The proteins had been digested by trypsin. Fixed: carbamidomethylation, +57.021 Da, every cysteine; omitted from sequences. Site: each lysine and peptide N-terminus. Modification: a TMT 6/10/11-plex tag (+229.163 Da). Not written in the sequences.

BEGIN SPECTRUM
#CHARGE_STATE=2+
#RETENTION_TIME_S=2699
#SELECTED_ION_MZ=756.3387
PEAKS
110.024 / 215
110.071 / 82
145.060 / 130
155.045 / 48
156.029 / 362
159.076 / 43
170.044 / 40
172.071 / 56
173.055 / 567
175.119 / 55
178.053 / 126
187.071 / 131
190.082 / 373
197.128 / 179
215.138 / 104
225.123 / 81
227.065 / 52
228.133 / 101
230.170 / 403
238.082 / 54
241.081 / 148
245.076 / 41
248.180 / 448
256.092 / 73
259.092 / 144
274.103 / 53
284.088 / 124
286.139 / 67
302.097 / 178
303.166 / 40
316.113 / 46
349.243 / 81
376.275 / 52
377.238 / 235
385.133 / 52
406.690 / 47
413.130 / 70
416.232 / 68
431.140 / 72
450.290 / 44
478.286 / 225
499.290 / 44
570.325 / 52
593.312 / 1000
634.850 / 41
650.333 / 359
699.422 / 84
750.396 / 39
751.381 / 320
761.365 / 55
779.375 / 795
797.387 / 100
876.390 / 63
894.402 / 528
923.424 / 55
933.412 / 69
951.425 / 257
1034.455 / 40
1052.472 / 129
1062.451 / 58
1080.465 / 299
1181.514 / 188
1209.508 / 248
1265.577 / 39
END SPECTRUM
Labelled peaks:
mz,ion
190.082,y(2)
303.166,y(3)
377.238,b(1)
478.286,b(2)
593.312,b(3)
650.333,b(4)
779.375,b(5)
894.402,b(6)
951.425,b(7)
1080.465,b(8)
1209.508,b(9)
172.071,y(2)-H2O
173.055,y(2)-NH3
286.139,y(3)-NH3
761.365,b(5)-H2O
876.390,b(6)-H2O
933.412,b(7)-H2O
1062.451,b(8)-H2O
349.243,a(1)
450.290,a(2)
751.381,a(5)
923.424,a(7)
1052.472,a(8)
1181.514,a(9)
159.076,int. GE-CO
187.071,int. GE
227.065,int. EN[+0.9840]-H2O
228.133,int. IN
241.081,int. EE-H2O
245.076,int. EN[+0.9840]
256.092,int. TDG-H2O
259.092,int. EE
274.103,int. TDG
284.088,int. DGE-H2O
302.097,int. DGE
316.113,int. GEE
431.140,int. EN[+0.9840]GE
230.170,cleaved tag
Peptide: FTDGEN[+0.9840]GEEING
Posterior probability: 99%
PTMs: deamidation on N6 | Theoretical neutral mass: 1510.6626 Da | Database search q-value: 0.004